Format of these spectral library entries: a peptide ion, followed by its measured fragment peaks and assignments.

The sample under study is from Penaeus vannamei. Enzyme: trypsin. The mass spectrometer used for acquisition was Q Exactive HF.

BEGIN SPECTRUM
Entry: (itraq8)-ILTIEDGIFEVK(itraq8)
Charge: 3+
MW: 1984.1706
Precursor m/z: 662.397
#m/z	Int.	assignment
102.055	9	immonium E
103.054	3
110.071	9
143.101	11
145.099	19
145.110	5
147.110	4
158.081	4
160.087	5
163.097	4
163.111	4
183.113	4
187.126	4
187.144	5	int(LT-CO)
201.182	34
215.119	3
215.138	5	int(LT)
219.192	43
221.194	3
227.064	4
233.166	5
243.133	3	int(IE)
249.123	20	int(FE-CO)
253.079	7
258.145	4
275.693	3	y_2²⁺
277.118	35	int(FE)
284.087	5	int(EDG-H2O)
301.417	5
302.097	6	int(EDG)
305.211	16	tag ion
307.710	6
316.716	5
364.252	8
390.298	6	a_1
415.184	3	int(IEDG)
417.293	3
418.294	52	b_1
435.750	7
437.776	4
449.747	12
450.312	5
451.315	100	y_1
523.797	5
531.378	35	b_2
549.376	6
550.384	69	y_2
588.398	5
608.310	3
614.415	24	b_3-H2O
632.426	37	b_3
646.400	3
679.429	28	y_3
727.499	11	b_4-H2O
745.509	21	b_4
761.432	12
791.456	4
826.496	37	y_4
874.555	12	b_5
989.579	13	b_6
991.569	4
1046.601	80	b_7
1131.688	7	a_8
1159.684	22	b_8
END SPECTRUM
Probability correct: 99%

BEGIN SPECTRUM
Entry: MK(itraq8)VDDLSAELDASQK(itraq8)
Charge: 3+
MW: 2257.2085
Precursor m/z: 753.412
#m/z	Int.	assignment
102.055	12	immonium E
104.053	10	immonium M
110.071	50
136.075	32
139.086	12
141.093	25
143.101	30
145.100	33
145.110	21
147.110	27
149.116	12
156.076	18
158.081	12
159.077	16
159.104	15
160.087	16
161.110	14
163.111	19
175.119	35
183.148	12
201.087	15
201.124	17
201.182	96
203.183	33
205.190	16
219.192	98
221.193	30
223.201	12
229.116	15
253.078	44
253.126	11
272.171	49
305.209	51	tag ion
323.218	39
330.127	11	int(VDD)
346.160	12
369.254	16
388.284	12
418.291	24
420.234	13
426.773	13
451.315	100	y_1
469.315	11
547.314	13	b_2-NH3
562.349	21	y_2-NH3
564.344	11	b_2
570.307	27
579.370	16	y_2
595.374	11
628.345	12
662.415	14
663.336	12
666.408	42	y_3
737.440	24	y_4
744.424	10
744.929	12
778.441	12	b_4
852.470	36	y_5
893.470	17	b_5
965.549	14	y_6
1006.554	13	b_6
1070.620	12
1094.594	10	y_7
1293.661	10	b_9
END SPECTRUM
Probability correct: 99%

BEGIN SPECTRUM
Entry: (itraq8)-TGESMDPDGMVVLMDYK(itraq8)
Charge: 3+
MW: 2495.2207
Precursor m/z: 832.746
#m/z	Int.	assignment
104.053	64	immonium M
110.071	7
136.076	47	immonium Y
141.093	17
143.101	14
145.099	19
147.110	19
159.092	26
163.111	8
169.133	7
185.164	12	int(VL-CO)
186.124	9
188.070	46
189.071	11	int(GM)
201.182	41
203.183	13
205.097	45
213.086	22	int(DP)
213.159	9	int(VL)
214.118	9
217.081	20	int(ES)
219.192	44
221.194	14
246.092	11
253.078	15
270.108	54	int(PDG)
305.208	26
306.144	29
386.213	8
403.161	15	int(DGMV)
404.274	47
406.261	8	b_1
451.314	62	y_1
461.297	10
592.321	13	b_3
597.764	79
614.379	64	y_2
619.367	8
663.284	16
679.359	12	b_4
712.820	8
729.406	50	y_3
734.392	42
810.398	13	b_5
860.448	48	y_4
897.455	25
898.457	37
907.410	12	b_6-H2O
925.422	100	b_6
973.531	36	y_5
1028.492	9
1029.489	15
1030.497	20
1072.597	17	y_6
1101.468	8
1137.504	8	b_8
1142.538	8
1143.539	24
1144.540	37
1194.522	76	b_9
1243.612	9
1325.562	44	b_10
1358.641	11
1424.638	9	b_11
END SPECTRUM
Probability correct: 99%

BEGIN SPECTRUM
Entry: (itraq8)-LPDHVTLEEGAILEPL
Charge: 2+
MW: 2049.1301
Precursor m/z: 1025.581
#m/z	Int.	assignment
102.055	4	immonium E
110.072	10	immonium H
132.102	10	y_1
136.076	11
141.093	7
143.101	9
145.099	12
147.110	6
157.097	6
163.111	6
183.149	4
185.092	5	int(PD-CO)
201.183	20
203.184	8
205.191	5
209.092	6
213.087	5	int(PD)
219.193	17
221.194	8
223.200	5
229.155	77	y_2
243.134	8	int(LE)
253.079	14
305.209	16
314.134	5
316.113	5	int(EEG)
376.244	5
384.221	7
404.277	6
418.295	46	b_1
433.265	6
433.756	6
434.251	8
451.315	20
475.273	10
484.279	13
531.815	11
532.327	10
540.822	9
542.248	9
565.359	11
605.341	32	b_8²⁺
630.372	7	b_3
647.356	6
669.864	21	b_9²⁺
689.372	8	b_10-H2O²⁺
697.875	5
698.375	100	b_10²⁺
719.895	11
724.887	7	b_11-H2O²⁺
728.428	7
733.893	69	b_11²⁺
746.435	6
767.435	10	b_4
790.435	6	b_12²⁺
866.504	13	b_5
970.629	5
978.453	5
988.635	14
1049.491	7
1080.640	5	b_7
1162.574	4
1219.607	7
1466.781	8	b_11
END SPECTRUM
Probability correct: 90%